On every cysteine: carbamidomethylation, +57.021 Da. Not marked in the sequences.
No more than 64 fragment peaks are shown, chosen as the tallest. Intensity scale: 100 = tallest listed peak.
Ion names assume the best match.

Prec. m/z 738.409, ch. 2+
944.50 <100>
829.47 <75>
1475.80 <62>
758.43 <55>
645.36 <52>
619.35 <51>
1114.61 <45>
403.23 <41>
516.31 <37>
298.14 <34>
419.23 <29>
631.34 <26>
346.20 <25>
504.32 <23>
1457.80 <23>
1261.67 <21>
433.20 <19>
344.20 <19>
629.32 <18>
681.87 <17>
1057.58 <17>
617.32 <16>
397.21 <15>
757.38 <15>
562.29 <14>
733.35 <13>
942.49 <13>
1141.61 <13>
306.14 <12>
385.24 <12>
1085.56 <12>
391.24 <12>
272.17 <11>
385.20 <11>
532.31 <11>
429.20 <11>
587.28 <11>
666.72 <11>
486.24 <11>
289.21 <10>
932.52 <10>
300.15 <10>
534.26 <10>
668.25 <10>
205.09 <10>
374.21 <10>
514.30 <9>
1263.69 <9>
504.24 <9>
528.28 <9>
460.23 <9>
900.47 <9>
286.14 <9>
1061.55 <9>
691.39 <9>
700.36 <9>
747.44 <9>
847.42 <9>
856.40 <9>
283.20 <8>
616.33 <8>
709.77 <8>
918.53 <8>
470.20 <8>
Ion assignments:
  300.15 int LDA
  306.14 int TFG
  344.20 b3-H2O
  346.20 y4
  403.23 y5
  419.23 b4
  429.20 int DALE
  504.32 a5
  514.30 b5-H2O
  516.31 y6
  532.31 b5
  629.32 b6-H2O
  631.34 y13^2+
  645.36 y7
  681.87 y14^2+
  700.36 b7-H2O
  758.43 y8
  829.47 y9
  942.49 b9-H2O
  944.50 y10
  1057.58 y11
  1114.61 y12
  1261.67 y13
  1475.80 parent
Sequences that fit:
* LTFGLDALEIGAGAK, probability 99%
Modified residues: none; Calculated monoisotopic mass: 1474.8031 Da; Explained intensity: 59%; Backbone bonds with an ion: 11 of 14; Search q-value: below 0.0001; Organism: Caulobacter vibrioides

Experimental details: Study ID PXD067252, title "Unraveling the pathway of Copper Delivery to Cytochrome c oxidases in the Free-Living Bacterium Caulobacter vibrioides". Biological source: Caulobacter vibrioides NA1000. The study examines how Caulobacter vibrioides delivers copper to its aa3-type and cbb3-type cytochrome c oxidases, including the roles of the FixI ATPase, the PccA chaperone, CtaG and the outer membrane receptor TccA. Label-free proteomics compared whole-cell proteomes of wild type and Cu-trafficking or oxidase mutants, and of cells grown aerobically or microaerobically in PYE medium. Proteins were proteolysed with trypsin. Spectrometer: timsTOF Pro.